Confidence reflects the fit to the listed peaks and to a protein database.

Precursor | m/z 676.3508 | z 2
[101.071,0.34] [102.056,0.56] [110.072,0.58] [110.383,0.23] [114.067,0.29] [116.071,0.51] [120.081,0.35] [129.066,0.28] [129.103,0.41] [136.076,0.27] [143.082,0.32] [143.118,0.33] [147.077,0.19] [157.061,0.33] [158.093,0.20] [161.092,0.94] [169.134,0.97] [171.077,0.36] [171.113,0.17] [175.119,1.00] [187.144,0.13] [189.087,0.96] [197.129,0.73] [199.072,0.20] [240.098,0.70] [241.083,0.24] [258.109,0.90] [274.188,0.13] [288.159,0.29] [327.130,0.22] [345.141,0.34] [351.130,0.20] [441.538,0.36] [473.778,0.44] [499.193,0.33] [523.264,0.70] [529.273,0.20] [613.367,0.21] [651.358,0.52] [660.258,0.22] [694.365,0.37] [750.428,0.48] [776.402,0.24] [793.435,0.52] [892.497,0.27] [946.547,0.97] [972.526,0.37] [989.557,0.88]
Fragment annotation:
175.12,y1 +R
523.26,y4 +SFN
694.37,y5 +K(carb)
793.44,y6 +V
892.50,y7 +V
989.56,y8 +P
189.09,b2 +TS
158.09,y1-NH3
776.40,y6-NH3
972.53,y8-NH3
171.08,b2-H2O
258.11,b3-H2O
345.14,b4-H2O
161.09,a2
169.13,int(PV-CO)
197.13,int(PV)
120.08,imm F
Proposed sequence: TSSSPVVK(carb)SFNR
Estimated confidence: highly likely
PTMs: carbamylation on K8
Molecular formula: C57H94N18O20
Mass error: -1.6 ppm
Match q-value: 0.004
Residues the ladder does not order: T1-S2, S9-N11

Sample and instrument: Sample species: Rattus norvegicus. The proteins had been digested by trypsin.